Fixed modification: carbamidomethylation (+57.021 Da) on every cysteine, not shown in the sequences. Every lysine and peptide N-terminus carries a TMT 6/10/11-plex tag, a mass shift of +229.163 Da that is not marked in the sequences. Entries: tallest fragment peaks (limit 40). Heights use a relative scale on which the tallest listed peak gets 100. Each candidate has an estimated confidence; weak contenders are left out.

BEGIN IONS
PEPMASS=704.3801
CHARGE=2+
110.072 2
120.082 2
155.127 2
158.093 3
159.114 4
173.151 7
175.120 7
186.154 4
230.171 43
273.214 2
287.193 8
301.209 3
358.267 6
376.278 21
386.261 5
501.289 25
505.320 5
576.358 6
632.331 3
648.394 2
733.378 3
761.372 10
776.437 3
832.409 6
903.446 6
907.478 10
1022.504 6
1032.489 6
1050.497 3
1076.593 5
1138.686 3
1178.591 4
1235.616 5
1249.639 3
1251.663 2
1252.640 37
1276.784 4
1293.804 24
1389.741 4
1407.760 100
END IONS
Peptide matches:
1. GVDMEAAEK: high, 99%
Mass error: -1.7 ppm; Explained intensity: 67%; Bonds covered: 8 of 8; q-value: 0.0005; Source protein: Signal recognition particle protein (ffh, Q0K6Q5); Residues: 318-326; Precursor neutral mass: 1406.746 Da
Fragment matches:
cleaved tag: 230.171
b1: 287.193
a2: 358.267
y1: 376.278
b2: 386.261
b3: 501.289
y2: 505.320
y3: 576.358
b4: 632.331
a5: 733.378
b5: 761.372
y5: 776.437
b6: 832.409
b7: 903.446
y6: 907.478
y7: 1022.504
b8: 1032.489
parent: 1407.760

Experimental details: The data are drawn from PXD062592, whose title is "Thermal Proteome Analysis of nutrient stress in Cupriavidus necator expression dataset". organism=Cupriavidus necator H16. Conditions of this sample: strain: H16; material: cells. Proteins were digested with trypsin. The instrument was Q Exactive. Peaks come from MaxQuant's processed lists, in which most multiply charged fragments are given as 1+.